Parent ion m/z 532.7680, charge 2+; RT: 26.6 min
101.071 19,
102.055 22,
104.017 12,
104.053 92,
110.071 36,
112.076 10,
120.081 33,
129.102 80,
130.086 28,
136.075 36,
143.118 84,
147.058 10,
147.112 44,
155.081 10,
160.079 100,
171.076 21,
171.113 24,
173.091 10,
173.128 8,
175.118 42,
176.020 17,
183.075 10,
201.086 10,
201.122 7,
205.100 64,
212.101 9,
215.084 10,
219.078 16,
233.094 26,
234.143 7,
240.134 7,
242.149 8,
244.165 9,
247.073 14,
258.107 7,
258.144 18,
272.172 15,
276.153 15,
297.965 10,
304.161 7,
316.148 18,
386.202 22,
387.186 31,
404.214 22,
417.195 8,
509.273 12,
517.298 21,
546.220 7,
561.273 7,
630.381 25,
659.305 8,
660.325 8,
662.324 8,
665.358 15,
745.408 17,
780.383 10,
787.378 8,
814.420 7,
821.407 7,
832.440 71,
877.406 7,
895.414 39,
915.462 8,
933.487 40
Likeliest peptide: MTSDLIQEK 99%
Formula: C44H77N11O17S | Taxon: Homo sapiens | Observed mass: 1063.521 Da | Residues the ladder does not order: none
Identified fragments: imm. Q 101.07; imm. E 102.06; imm. M 104.05; y1-H2O 129.10; y1-NH3 130.09; y1 147.11; a2 205.10; b2-H2O 215.08; b2 233.09; y2-H2O 258.14; y2 276.15; int SDL 316.15; y3-H2O 386.20; y3-NH3 387.19; y3 404.21; int TSDL 417.20; y4 517.30; y5 630.38; y6 745.41; y7 832.44; y8 933.49

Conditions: Sampled organism(s): Homo sapiens. The sample: material: ejaculated spermatozoa. Proteins were digested with trypsin. MS2 fragmentation method: HCD.